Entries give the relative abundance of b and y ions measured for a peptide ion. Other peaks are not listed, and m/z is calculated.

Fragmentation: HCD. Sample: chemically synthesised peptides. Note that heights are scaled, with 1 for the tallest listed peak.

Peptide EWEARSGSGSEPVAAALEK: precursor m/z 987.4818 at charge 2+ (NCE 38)
147.113; 0.32 = y1
276.155; 0.33 = y2
316.129; 0.08 = b2
389.239; 0.29 = y3
445.172; 0.05 = b3
460.277; 0.27 = y4
516.209; 0.02 = b4
531.314; 0.17 = y5
588.749; 0.14 = b11++
602.351; 0.15 = y6
637.276; 0.28 = b12++
672.310; 0.10 = b5
686.810; 0.18 = b13++
722.329; 0.20 = b14++
757.847; 0.10 = b15++
759.342; 0.03 = b6
765.400; 0.02 = y16++
793.366; 0.02 = b16++
798.472; 0.10 = y8
816.363; 0.03 = b7
903.396; 0.02 = b8
922.961; 0.02 = y18++
960.417; 0.04 = b9
1047.449; 0.17 = b10
1176.492; 1.00 = b11
1372.613; 0.10 = b13
1443.650; 0.09 = b14
1514.687; 0.05 = b15
1585.724; 0.09 = b16

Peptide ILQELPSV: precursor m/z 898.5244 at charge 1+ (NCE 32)
205.118; 0.04 = y2
227.175; 0.15 = b2
302.171; 0.48 = y3
355.234; 0.42 = b3
415.255; 0.14 = y4
484.277; 1.00 = b4
597.361; 0.12 = b5
694.413; 0.02 = b6

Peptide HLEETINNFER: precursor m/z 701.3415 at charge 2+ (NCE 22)
175.119; 0.08 = y1
251.150; 1.00 = b2
304.162; 0.01 = y2
362.187; 0.09 = b6++
380.193; 0.14 = b3
451.230; 0.02 = y3
509.235; 0.13 = b4
565.273; 0.03 = y4
610.283; 0.05 = b5
632.812; 0.05 = y10++
679.316; 0.17 = y5
723.367; 0.06 = b6
792.400; 0.08 = y6
837.410; 0.03 = b7
893.448; 0.15 = y7
951.453; 0.02 = b8
1022.490; 0.21 = y8
1098.521; 0.01 = b9
1151.533; 0.84 = y9
1227.564; 0.05 = b10
1264.617; 0.22 = y10

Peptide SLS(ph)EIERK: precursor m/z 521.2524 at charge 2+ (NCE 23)
147.113; 0.31 = y1
201.123; 0.65 = b2
303.214; 0.65 = y2
368.122; 0.15 = b3
421.194; 1.00 = y6++
432.257; 0.44 = y3
545.341; 0.39 = y4
674.383; 0.54 = y5
739.291; 0.12 = b6
841.382; 0.68 = y6
895.392; 0.23 = b7

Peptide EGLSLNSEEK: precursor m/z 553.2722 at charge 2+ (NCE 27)
147.113; 0.09 = y1
187.071; 0.23 = b2
276.155; 0.11 = y2
300.155; 0.09 = b3
387.187; 0.06 = b4
403.698; 0.10 = y7++
405.198; 0.05 = y3
460.240; 0.10 = y8++
492.230; 0.28 = y4
500.271; 0.01 = b5
606.273; 0.94 = y5
701.346; 0.02 = b7
719.357; 0.57 = y6
806.389; 1.00 = y7
919.473; 0.11 = y8
976.495; 0.07 = y9

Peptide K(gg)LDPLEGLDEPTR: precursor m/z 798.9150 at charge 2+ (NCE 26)
175.119; 0.03 = y1
356.229; 0.26 = b2
373.219; 0.13 = y3
471.256; 0.61 = b3
502.262; 0.16 = y4
563.791; 0.03 = y10++
568.309; 0.02 = b4
617.289; 0.10 = y5
621.304; 0.04 = y11++
681.393; 0.07 = b5
730.373; 0.02 = y6
787.394; 0.25 = y7
810.436; 0.14 = b6
867.457; 0.01 = b7
916.437; 0.14 = y8
980.541; 0.06 = b8
1029.521; 0.03 = y9
1095.568; 0.09 = b9
1126.574; 1.00 = y10
1224.611; 0.09 = b10
1241.601; 0.67 = y11
1354.685; 0.06 = y12
1422.711; 0.01 = b12